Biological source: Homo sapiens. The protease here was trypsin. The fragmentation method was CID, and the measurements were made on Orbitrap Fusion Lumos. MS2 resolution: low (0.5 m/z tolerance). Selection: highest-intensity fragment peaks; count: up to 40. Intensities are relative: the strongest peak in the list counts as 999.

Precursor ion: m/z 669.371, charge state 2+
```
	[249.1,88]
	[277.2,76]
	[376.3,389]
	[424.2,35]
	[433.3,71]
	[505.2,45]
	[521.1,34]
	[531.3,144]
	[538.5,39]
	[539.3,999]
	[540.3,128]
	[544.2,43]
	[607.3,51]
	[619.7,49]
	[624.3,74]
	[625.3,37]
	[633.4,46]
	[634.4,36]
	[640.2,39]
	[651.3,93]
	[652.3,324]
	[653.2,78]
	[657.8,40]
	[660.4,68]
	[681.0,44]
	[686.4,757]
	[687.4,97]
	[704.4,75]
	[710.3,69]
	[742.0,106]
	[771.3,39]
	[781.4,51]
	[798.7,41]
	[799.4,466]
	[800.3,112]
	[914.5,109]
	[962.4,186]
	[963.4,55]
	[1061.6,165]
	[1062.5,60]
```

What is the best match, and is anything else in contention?
YIFDLFYK(tmt)
ID confidence: very high, 99%

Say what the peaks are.
249.1: a2+; 277.2: b2+; 376.3: y1+; 424.2: b3+; 531.3: y6++; 539.3: y2+; 540.3: y2+ M+1; 624.3: a5+; 652.3: b5+; 653.2: b5+ M+1; 660.4: parent-H2O++; 686.4: y3+; 687.4: y3+ M+1; 771.3: a6+; 781.4: b6-H2O+; 799.4: y4+ or b6+; 914.5: y5+; 962.4: b7+; 963.4: b7+ M+1; 1061.6: y6+; 1062.5: y6+ M+1

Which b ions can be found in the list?
b2, b3, b5 and b7.

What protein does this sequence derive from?
Protein BUD31 homolog (BUD31, P41223), residues 59 to 66.